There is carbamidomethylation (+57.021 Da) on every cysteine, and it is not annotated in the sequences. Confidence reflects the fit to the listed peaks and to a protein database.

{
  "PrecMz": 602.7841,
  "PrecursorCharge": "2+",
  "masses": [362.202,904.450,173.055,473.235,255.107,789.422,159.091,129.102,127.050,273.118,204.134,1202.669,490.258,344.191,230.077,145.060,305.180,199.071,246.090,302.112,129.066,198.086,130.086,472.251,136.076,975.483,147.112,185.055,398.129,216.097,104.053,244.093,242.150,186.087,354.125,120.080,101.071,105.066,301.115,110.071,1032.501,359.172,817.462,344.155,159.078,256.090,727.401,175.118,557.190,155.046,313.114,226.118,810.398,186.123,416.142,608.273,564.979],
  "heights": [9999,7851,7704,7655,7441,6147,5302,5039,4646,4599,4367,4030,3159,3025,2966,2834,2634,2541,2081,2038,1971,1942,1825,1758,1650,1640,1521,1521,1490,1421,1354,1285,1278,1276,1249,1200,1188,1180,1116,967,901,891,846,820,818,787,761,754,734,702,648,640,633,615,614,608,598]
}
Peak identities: 101.07 (Q immonium), 129.07 (internal GA), 129.10 (y1-H2O), 130.09 (y1-NH3), 145.06 (a2), 147.11 (y1), 155.05 (b2-H2O), 159.09 (W immonium), 173.06 (b2), 186.09 (internal QG), 186.12 (y2-H2O), 198.09 (internal GTG-H2O), 204.13 (y2), 216.10 (internal GTG), 230.08 (b3), 242.15 (internal LQ), 244.09 (internal N[Deamidated]GA), 273.12 (a4), 301.12 (b4), 302.11 (internal DW), 305.18 (y3), 344.16 (internal QGTG), 344.19 (y4-H2O), 362.20 (y4), 398.13 (b5-H2O), 416.14 (b5), 472.25 (y5-H2O), 473.24 (y5-NH3), 490.26 (y5), 789.42 (y7), 904.45 (y8), 975.48 (y9), 1032.50 (y10)
Best candidate: GN[Deamidated]GADWLQGTGK - 0.98
Modified residues: deamidation on N2
Elemental formula: C51H77N15O19
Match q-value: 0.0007
Measured neutral mass: 1203.554 Da
Residues whose order the peaks leave open: G1-N2, W6-L7

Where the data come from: Protease used: trypsin. Instrument for these spectra: Q Exactive. Peaks come from MaxQuant's processed lists, in which most multiply charged fragments are given as 1+.